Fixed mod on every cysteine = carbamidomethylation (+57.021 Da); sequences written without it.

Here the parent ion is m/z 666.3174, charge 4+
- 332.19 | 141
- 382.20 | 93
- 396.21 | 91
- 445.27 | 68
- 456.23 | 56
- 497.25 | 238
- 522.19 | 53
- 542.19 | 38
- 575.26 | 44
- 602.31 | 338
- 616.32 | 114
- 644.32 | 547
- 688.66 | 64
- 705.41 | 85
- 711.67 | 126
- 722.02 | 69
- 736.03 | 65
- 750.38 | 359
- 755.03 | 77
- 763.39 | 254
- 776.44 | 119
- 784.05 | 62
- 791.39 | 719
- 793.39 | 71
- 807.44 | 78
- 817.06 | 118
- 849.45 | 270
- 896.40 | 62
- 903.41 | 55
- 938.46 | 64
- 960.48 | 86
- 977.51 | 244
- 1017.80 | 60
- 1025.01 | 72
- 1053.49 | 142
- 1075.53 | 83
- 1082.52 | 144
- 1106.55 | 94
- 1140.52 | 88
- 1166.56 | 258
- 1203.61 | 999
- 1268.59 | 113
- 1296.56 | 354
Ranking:
1. GGRPEFFFDDGAYPEQVDW[+3.9949]IGQK	good
PTMs: oxidation to kynurenine on W19
Molecular formula: C122H168N30O38
Mass error: +10.1 ppm
Intensity explained: 69%
Cleavages seen: 13 of 22
Order not shown by the fragments: G1-E5, D10-A12, D18-W19, G21-K23
Identified fragments:
- 1203.61: y10
- 791.39: b7
- 644.32: b6
- 750.38: y6
- 1296.56: b12
- 602.31: y10²⁺
- 849.45: y7
- 763.39: a7
- 977.51: y8
- 497.25: b5
- 1053.49: b9
- 332.19: y3
- 616.32: a6
- 1106.55: y9
- 960.48: y8-NH3
- 445.27: y4
- 938.46: b8

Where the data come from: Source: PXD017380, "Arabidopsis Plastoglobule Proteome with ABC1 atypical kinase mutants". Sample: Arabidopsis thaliana. Experimental condition: strain: Col-0; time: 2.5 weeks growth; medium: soil, 16 hour photoperiod. Proteolytic enzyme: trypsin. Spectra from Q Exactive.